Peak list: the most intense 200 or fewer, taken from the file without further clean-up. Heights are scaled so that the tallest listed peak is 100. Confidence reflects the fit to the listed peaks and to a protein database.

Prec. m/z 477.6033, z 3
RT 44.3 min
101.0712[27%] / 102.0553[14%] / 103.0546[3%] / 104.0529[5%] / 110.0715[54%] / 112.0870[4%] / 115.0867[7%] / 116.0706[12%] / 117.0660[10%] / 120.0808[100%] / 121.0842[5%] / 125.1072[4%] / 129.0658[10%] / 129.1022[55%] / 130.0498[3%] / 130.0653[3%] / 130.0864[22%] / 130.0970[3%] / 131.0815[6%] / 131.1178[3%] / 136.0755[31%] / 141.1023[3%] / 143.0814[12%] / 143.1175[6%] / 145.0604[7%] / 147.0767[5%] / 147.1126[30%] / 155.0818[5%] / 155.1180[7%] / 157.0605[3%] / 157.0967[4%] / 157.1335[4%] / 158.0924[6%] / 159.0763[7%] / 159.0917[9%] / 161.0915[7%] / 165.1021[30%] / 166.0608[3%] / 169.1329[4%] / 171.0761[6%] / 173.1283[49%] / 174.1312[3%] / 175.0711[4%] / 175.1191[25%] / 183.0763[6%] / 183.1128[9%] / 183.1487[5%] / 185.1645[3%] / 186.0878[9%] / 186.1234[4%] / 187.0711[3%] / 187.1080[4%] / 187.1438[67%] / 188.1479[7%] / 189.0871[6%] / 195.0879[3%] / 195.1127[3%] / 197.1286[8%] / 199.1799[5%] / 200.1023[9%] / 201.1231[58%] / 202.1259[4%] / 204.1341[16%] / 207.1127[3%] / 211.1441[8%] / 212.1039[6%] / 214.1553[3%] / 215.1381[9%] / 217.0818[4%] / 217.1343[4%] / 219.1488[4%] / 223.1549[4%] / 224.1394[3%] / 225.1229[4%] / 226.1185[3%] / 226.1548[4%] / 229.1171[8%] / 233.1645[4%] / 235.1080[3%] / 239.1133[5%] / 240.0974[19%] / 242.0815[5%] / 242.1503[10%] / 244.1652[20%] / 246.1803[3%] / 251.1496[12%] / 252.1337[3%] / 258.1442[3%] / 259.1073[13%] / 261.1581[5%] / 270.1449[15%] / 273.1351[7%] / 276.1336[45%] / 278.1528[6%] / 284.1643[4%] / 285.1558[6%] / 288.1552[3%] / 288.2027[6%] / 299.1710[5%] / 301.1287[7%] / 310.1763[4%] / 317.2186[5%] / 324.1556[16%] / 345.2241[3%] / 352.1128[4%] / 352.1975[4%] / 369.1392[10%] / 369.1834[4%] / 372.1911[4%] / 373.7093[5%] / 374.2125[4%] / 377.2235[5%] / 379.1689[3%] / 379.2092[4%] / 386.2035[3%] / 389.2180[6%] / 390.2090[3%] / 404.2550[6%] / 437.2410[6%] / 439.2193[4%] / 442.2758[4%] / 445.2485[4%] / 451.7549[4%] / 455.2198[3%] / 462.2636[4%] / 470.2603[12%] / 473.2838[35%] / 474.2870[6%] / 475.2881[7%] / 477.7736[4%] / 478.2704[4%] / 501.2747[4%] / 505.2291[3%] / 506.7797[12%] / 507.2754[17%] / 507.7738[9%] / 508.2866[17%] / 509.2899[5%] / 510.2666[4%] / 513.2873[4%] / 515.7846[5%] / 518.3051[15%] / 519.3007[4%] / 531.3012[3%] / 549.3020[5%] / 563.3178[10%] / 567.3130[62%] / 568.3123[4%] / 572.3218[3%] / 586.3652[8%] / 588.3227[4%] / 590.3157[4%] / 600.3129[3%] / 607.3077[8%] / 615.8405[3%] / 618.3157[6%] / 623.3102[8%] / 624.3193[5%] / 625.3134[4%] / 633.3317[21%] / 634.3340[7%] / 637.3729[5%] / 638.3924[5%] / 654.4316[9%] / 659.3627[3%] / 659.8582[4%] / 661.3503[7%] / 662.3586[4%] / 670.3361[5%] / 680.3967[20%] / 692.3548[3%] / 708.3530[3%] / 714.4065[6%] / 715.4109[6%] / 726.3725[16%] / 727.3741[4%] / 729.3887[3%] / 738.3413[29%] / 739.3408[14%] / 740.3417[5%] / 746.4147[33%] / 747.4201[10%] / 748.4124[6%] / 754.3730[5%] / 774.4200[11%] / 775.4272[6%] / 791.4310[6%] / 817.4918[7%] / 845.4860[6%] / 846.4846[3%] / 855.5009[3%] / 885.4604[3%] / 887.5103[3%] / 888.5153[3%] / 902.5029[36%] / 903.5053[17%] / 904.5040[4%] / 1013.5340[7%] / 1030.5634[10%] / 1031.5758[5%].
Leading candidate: LSSLQGVLDNTRK 0.99
Mods: none
Formula: C60H107N19O21
Calculated mass: 1429.7889 Da
Intensity explained: 29%
Backbone bonds with an ion: 10 of 12
Observed mass: 1429.788 Da
Residues whose order the peaks leave open: N10-R12
Peaks accounted for:
101.0712: immonium Q
112.0870: immonium R-NH3
129.1022: y1-H2O
130.0864: y1-NH3
147.1126: y1
173.1283: a2
174.1312: a2 13C
183.1128: b2-H2O
201.1231: b2
202.1259: b2 13C
270.1449: b3-H2O
285.1558: int QGV
288.1552: b3
299.1710: int LQG
373.7093: y6(2+)
374.2125: y6(2+) 13C
386.2035: int SLQG
451.7549: y8(2+)
501.2747: y4-NH3
506.7797: y9-H2O(2+)
507.2754: y9-NH3(2+)
507.7738: y9-NH3(2+) 13C
515.7846: y9(2+)
518.3051: y4
563.3178: y10-H2O(2+)
572.3218: y10(2+)
615.8405: y11(2+)
633.3317: y5
634.3340: y5 13C
659.3627: y12(2+)
659.8582: y12(2+) 13C
729.3887: y6-NH3
746.4147: y6
747.4201: y6 13C
845.4860: y7
846.4846: y7 13C
902.5029: y8
903.5053: y8 13C
904.5040: y8 13C2
1013.5340: y9-NH3
1030.5634: y9
1031.5758: y9 13C

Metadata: The biological source of the sample is Drosophila melanogaster. The peptides come from proteins digested with trypsin. Which instrument and fragmentation? Q Exactive and HCD.